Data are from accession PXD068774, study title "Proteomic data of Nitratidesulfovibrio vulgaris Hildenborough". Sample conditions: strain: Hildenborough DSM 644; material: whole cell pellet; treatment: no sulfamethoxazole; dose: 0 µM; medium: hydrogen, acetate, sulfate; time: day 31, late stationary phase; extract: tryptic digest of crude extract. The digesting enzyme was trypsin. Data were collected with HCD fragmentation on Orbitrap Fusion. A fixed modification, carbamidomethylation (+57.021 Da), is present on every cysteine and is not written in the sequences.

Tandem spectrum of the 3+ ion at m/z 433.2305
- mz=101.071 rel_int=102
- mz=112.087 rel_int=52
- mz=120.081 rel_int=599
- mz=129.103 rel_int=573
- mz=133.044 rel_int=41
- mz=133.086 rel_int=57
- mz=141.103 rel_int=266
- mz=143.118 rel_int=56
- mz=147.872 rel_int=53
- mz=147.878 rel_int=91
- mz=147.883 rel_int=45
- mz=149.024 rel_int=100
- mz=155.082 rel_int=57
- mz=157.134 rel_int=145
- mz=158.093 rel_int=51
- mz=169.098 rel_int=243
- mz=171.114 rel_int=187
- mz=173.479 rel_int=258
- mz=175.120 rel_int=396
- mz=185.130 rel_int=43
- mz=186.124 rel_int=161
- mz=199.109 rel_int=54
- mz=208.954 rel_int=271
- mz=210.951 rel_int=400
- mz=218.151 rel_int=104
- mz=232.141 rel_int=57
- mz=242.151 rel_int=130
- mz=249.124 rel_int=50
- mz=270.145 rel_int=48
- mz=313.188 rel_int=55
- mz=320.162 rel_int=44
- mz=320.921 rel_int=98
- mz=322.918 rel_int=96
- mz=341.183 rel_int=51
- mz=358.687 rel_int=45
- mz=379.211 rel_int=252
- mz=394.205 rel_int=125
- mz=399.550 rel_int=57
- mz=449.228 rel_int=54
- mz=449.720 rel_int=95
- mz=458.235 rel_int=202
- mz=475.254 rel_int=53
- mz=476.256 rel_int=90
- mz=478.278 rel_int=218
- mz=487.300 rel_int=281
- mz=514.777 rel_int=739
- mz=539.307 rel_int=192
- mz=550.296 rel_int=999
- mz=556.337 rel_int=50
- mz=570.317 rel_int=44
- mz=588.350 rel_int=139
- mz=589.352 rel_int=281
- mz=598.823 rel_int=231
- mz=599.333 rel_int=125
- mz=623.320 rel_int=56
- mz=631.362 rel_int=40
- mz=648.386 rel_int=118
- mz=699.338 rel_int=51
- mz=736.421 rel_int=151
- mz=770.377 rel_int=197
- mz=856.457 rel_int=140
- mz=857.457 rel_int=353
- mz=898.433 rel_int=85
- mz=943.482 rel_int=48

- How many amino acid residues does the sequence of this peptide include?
  11 amino acid residues.

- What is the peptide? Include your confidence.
  TPALQACPQRR (high, 99%)

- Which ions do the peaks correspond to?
  550.296 = y(9)++ | 514.777 = y(8)++ | 175.120 = y(1) | 598.823 = y(10)++ | 458.235 = y(7)++ | 770.377 = y(6)-NH3 | 539.307 = y(4)-NH3 | 171.114 = a(2) | 242.151 = a(3) | 394.205 = y(6)++ | 101.071 = Imm-Q | 449.720 = y(7)-NH3++ | 898.433 = y(7)-NH3 | 399.550 = y(10)+++ | 313.188 = int. ALQ | 199.109 = b(2) | 112.087 = Imm-R-NH3 | 699.338 = y(5)-NH3 | 158.093 = y(1)-NH3 | 556.337 = y(4) | 270.145 = b(3) | 358.687 = y(5)++ | 133.044 = Imm-C(cam)